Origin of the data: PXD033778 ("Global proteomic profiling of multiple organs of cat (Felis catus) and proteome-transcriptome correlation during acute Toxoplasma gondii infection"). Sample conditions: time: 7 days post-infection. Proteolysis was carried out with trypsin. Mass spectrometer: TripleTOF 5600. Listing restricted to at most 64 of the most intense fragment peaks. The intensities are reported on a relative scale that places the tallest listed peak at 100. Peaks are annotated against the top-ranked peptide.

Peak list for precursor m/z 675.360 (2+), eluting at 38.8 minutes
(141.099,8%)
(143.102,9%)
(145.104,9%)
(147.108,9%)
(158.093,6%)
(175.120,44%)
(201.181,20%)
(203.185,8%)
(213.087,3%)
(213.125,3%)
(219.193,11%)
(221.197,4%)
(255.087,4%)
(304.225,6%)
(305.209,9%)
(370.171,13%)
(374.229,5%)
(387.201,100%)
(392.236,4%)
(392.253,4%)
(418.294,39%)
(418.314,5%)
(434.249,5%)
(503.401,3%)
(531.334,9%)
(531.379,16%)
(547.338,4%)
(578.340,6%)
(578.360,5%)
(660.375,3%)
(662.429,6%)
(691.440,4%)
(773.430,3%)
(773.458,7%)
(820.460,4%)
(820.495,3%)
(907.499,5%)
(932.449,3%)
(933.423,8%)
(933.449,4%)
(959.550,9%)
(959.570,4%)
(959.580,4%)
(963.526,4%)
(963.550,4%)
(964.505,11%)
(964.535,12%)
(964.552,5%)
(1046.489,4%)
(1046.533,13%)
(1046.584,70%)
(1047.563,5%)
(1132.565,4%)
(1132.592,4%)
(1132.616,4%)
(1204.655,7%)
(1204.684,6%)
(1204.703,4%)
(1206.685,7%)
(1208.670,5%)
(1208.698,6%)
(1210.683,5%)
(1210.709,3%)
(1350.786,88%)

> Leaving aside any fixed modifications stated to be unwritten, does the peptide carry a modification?
Yes, it carries an iTRAQ 8-plex tag on the N-terminus.

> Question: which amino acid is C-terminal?
Arginine (R)

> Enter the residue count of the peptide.
8 residues.

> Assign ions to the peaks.
175.12 (y1 +R), 387.20 (y3 +PD), 418.29 (b1 +[iTRAQ8plex]-L), 531.38 (b2 +I), 662.43 (b3 +M), 963.53 (b5 +WD), 158.09 (y1-NH3), 370.17 (y3-NH3)

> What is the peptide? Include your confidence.
1) [iTRAQ8plex]-LIMWDPDR, 98%